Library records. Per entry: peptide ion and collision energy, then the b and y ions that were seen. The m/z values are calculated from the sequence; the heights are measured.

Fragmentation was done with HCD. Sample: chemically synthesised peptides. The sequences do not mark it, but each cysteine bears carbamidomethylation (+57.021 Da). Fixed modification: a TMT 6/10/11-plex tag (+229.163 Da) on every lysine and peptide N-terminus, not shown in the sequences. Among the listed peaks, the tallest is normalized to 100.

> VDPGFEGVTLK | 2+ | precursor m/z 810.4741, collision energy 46
329.239	33	b1
376.276	34	y1
444.266	100	b2
489.360	14	y2
541.318	2	b3
590.407	16	y3
598.340	8	b4
689.476	2	y4
745.408	4	b5
874.451	4	b6
875.540	2	y6
931.472	5	b7
1030.541	1	b8
1079.630	1	y8
1176.683	2	y9

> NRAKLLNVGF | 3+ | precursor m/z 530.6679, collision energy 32
166.086	34	y1
223.108	28	y2
250.661	3	b2^2
322.176	3	y3
344.213	1	b1
464.808	4	b4^2
510.326	2	y7^2
521.350	7	b5^2
577.892	11	b6^2
623.895	3	y9^2
634.914	100	b7^2
684.448	27	b8^2
712.959	45	b9^2
1090.682	3	y8
1268.820	2	b7

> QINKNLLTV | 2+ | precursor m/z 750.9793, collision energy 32
219.134	4	y2
358.229	22	b1
471.313	10	b2
471.810	8	b4^2
528.832	28	b5^2
572.369	3	y8^2
585.374	78	b6^2
641.916	100	b7^2
692.440	48	b8^2
916.603	2	y6
1030.646	4	y7
1056.657	1	b5
1143.730	5	y8

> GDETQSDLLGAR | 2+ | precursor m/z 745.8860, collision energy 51
175.119	87	y1
246.156	10	y2
287.192	18	b1
303.178	15	y3
402.219	100	b2
416.262	11	y4
529.346	41	y5
531.261	73	b3
632.309	29	b4
644.373	3	y6
731.405	3	y7
760.367	13	b5
847.399	6	b6
859.463	1	y8
960.511	2	y9
962.426	34	b7
1089.553	1	y10

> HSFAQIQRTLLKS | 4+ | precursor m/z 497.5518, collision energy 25
227.634	7	b2^2
301.168	48	b3^2
336.687	41	b4^2
367.229	17	b1
396.594	7	y8^3
400.716	52	b5^2
433.577	14	b9^3
439.280	7	y9^3
454.261	28	b2
457.258	10	b6^2
463.308	34	y2
473.816	7	y6^2
508.966	3	b11^3
537.845	76	y7^2
576.392	21	y3
594.387	100	y8^2
601.330	21	b3
628.052	14	b12^3
658.417	90	y9^2
672.367	21	b4
693.935	79	y10^2
706.404	14	b10^2
800.425	10	b5

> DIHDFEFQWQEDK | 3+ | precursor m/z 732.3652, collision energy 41
298.174	29	b3^2
345.197	26	b1
355.687	100	b4^2
376.276	29	y1
429.221	14	b5^2
458.281	21	b2
491.303	10	y2
493.743	18	b6^2
567.277	2	b7^2
595.340	6	b3
620.345	9	y3
710.367	15	b4
748.404	5	y4
857.435	3	b5
934.483	3	y5
986.478	4	b6

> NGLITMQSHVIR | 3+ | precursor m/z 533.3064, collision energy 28
175.119	19	y1
262.669	16	y4^2
288.203	18	y2
306.185	18	y5^2
344.213	2	b1
370.214	9	y6^2
387.271	24	y3
401.235	19	b2
435.734	25	y7^2
486.258	32	y8^2
514.319	100	b3
524.330	40	y4
542.800	5	y9^2
606.324	12	b9^2
611.362	78	y5
627.403	75	b4
655.858	13	b10^2
712.400	8	b11^2
728.450	57	b5
739.421	62	y6
859.491	14	b6
870.461	28	y7
971.509	24	y8
987.549	5	b7
1074.582	5	b8
1084.593	2	y9

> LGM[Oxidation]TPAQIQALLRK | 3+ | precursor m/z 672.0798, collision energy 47
266.692	2	y2^2
323.234	3	y3^2
343.254	41	b1
376.276	77	y1
379.776	3	y4^2
400.276	42	b2
415.295	5	y5^2
479.324	5	y6^2
532.377	8	y2
535.866	7	y7^2
547.311	10	b3
599.895	10	y8^2
635.414	5	y9^2
645.461	6	y3
648.359	17	b4
683.940	100	y10^2
734.464	10	y11^2
758.545	8	y4
816.449	6	b6
829.582	11	y5
836.492	4	y13^2
944.507	6	b7
957.641	19	y6
1070.725	11	y7
1198.783	8	y8
1269.820	7	y9
1366.873	19	y10
1638.956	5	b13

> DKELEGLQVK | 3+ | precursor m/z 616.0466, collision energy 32
302.205	4	y3^2
345.197	29	b1
351.731	11	b2^2
376.276	95	y1
416.252	59	b3^2
472.794	46	b4^2
475.344	73	y2
537.316	100	b5^2
565.827	70	b6^2
603.403	63	y3
622.369	78	b7^2
686.398	100	b8^2
702.455	3	b2
716.487	14	y4
735.932	32	b9^2
751.471	28	y9^2
773.508	59	y5
831.498	9	b3
902.551	24	y6
944.582	6	b4
1015.635	13	y7
1073.624	13	b5
1130.646	9	b6
1144.677	5	y8
1243.730	10	b7
1371.788	5	b8

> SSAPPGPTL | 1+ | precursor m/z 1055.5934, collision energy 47
233.150	15	y2
317.202	72	b1
330.202	29	y3
387.224	9	y4
404.234	100	b2
475.271	25	b3
484.277	16	y5
572.324	7	b4
581.329	8	y6

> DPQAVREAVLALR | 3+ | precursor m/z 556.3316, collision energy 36
175.119	100	y1
359.240	10	y3
448.761	10	b6^2
472.324	20	y4
513.282	10	b7^2
548.801	10	b8^2
571.393	20	y5
598.335	50	b9^2
641.346	30	b4
642.430	30	y6
654.877	60	b10^2
690.396	100	b11^2
746.938	20	b12^2
771.472	30	y7